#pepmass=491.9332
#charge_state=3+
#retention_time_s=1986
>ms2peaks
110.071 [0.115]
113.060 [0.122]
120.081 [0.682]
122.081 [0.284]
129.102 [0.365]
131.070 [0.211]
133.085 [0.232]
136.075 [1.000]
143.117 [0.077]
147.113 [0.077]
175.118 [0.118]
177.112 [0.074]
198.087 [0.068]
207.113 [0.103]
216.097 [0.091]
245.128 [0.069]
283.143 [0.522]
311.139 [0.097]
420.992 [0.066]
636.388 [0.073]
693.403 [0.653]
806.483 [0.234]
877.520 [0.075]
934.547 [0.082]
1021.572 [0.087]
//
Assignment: YFAASGAIGGLYKR
Match confidence: 0.99
Could also be: none found
PTMs: none; Calculated mass: 1472.7776 Da; Bond coverage: 8 of 13; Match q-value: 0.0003; Observed mass: 1472.778 Da
Annotated peaks:
175.118 y1
636.388 y5
693.403 y6
806.483 y7
877.520 y8
934.547 y9
1021.572 y10
311.139 b2
283.143 a2
198.087 internal ASG-H2O
216.097 internal ASG
120.081 imm(F)
136.075 imm(Y)

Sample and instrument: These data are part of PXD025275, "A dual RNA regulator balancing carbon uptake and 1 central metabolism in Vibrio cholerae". The sample was taken from Vibrio cholerae O1 biovar El Tor str. N16961. The sample: material: cell lysate immunoprecipitate; genotype: wild type with empty vector control; treatment: anti-FLAG pull-down; medium: LB; time: mid-log phase. Peptides were generated by digestion with trypsin. Data were collected with HCD fragmentation on Q Exactive Plus.